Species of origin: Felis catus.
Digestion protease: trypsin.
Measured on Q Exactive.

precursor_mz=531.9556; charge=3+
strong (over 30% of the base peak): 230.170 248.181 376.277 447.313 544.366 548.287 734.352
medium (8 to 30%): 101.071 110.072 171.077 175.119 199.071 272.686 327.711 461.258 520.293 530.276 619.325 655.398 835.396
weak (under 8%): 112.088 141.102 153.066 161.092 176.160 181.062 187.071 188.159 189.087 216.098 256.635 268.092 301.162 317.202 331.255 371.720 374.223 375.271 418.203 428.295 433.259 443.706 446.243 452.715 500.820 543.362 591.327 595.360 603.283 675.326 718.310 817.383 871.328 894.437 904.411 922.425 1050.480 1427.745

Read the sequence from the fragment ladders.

The 3+ precursor at m/z 531.9556 corresponds to a neutral mass of 1592.845 Da.

y ions, from the C-terminus, starting at water plus a proton (19.018):
y1 376.277: +357.259 = K(+229.16)
y2 447.313: +71.036 = A
y3 544.366: +97.053 = P
Interval from the last y ion to the full peptide (MH+): 1049.49 = an unassigned stretch

The b series goes from the N-terminus, and its starting value is a proton (1.007):
b1 317.202: +316.195 = S with the terminal +229.16
b2 374.223: +57.021 = G
b3 461.258: +87.035 = S
b4 548.287: +87.029 = S
b5 619.325: +71.038 = A
b6 734.352: +115.027 = D
b7 835.396: +101.044 = T
b8 922.425: +87.029 = S
b9 1050.480: +128.055 = Q
From the last b ion to the whole peptide (MH+, less water): 525.36 = an unassigned stretch

Peptide matched to the spectrum: (tmt)-SGSSADTSQPAK(tmt), computed mass 1592.841 Da.

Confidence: secure, 99%
Matched peaks:
immonium Q: 101.071
internal-TS-28: 161.092
internal-TS-18: 171.077
internal-AD: 187.071
internal-TS: 189.087
internal-SQ: 216.098
whole tag: 230.170
y3(2+): 272.686
b1: 317.202
y5-17(2+): 371.720
b2: 374.223
y1: 376.277
a3: 433.259
y2: 447.313
b3: 461.258
a4: 520.293
b4-18: 530.276
y3: 544.366
b4: 548.287
a5: 591.327
b5: 619.325
y4-17: 655.398
b6: 734.352
b7-18: 817.383
b7: 835.396
a8: 894.437
b8: 922.425
b9: 1050.480